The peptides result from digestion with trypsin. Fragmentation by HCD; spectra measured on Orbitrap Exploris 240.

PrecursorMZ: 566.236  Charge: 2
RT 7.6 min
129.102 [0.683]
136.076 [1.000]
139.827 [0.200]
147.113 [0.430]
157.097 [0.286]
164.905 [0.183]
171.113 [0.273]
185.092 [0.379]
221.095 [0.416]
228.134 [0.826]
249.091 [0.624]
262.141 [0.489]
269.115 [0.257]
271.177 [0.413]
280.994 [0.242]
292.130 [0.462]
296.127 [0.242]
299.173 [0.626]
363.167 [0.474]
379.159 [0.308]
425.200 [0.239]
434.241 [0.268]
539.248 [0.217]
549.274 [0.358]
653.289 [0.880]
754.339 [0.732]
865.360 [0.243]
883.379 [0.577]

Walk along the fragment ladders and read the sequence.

Precursor: m/z 566.236; charge: 2+; neutral mass: 1130.457 Da.

y ions, from the C-terminus, starting at water plus a proton (19.018):
y1 147.113: +128.095 = K
y2 262.141: +115.028 = D
y3 425.200: +163.059 = Y
y4 539.248: +114.048 = N
y ion 653.289: +114.041 = tentatively N, or G + G
y ion 754.339: +101.050 = T
y ion 883.379: +129.040 = E
The whole peptide (MH+) lies 248.09 above the last y ion, matching perhaps M(+15.99) + T (order unknown)

Result: (248.09 Da)ET(114.041 Da)NYDK, incomplete where a mass is shown.

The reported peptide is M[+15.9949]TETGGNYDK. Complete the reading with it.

M[+15.9949]T accounts for the 248.09 gap (calc. 248.083).
GG accounts for the 114.041 gap (calc. 114.043).
Peptide mass: 1130.455 Da (calculated).

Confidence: 0.99
Identified fragments: y1 = 147.11, y2 = 262.14, y3 = 425.20, y4 = 539.25, y6 = 653.29, y7 = 754.34, y8 = 883.38, b2 = 249.09, y1-H2O = 129.10, b2-CH4SO = 185.09, a2 = 221.10, Y immonium = 136.08